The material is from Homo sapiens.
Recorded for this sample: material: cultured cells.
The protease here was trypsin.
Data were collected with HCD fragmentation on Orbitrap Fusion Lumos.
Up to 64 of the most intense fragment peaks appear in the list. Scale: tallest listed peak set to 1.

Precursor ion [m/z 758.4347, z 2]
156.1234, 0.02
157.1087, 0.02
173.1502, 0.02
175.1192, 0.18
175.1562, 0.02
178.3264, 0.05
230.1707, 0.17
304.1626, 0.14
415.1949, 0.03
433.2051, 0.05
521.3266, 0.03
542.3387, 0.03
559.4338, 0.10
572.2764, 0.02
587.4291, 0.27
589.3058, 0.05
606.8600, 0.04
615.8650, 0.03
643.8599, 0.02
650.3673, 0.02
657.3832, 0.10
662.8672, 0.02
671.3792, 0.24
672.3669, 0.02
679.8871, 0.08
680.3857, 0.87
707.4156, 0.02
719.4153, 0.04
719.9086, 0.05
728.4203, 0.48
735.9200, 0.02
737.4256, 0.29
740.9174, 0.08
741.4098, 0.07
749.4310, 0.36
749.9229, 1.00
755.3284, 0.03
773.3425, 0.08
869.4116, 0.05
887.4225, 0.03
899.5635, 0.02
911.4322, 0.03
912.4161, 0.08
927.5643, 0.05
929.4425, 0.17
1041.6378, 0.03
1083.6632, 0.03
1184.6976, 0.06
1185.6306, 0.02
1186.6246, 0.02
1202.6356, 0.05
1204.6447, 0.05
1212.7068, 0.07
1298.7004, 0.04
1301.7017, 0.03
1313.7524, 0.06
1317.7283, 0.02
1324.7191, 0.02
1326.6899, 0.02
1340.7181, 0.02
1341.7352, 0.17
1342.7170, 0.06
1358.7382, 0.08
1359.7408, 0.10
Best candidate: (tmt)-K(tmt)PGGEREER - 0.99
PTMs: a TMT 6/10/11-plex tag on the N-terminus and a TMT 6/10/11-plex tag on K1 | Chemical formula: C58[13C]8H112N18[15N]2O20 | Calculated monoisotopic mass: 1514.8571 Da | Stretches of unproven order: P2-E5
Assigned peaks: 749.9229 (precursor-NH3++) | 749.4310 (precursor-H2O++) | 587.4291 (b1) | 671.3792 (b8++) | 175.1192 (y1) | 929.4425 (y8) | 230.1707 (whole tag) | 304.1626 (y2) | 559.4338 (a1) | 912.4161 (y8-NH3) | 1212.7068 (b7) | 927.5643 (b5) | 433.2051 (y3) | 589.3058 (y4) | 606.8600 (b7++) | 415.1949 (y3-H2O) | 542.3387 (b6++) | 911.4322 (y8-H2O) | 1083.6632 (b6) | 1324.7191 (b8-NH3) | 572.2764 (y4-NH3) | 662.8672 (b8-NH3++) | 157.1087 (y1-H2O)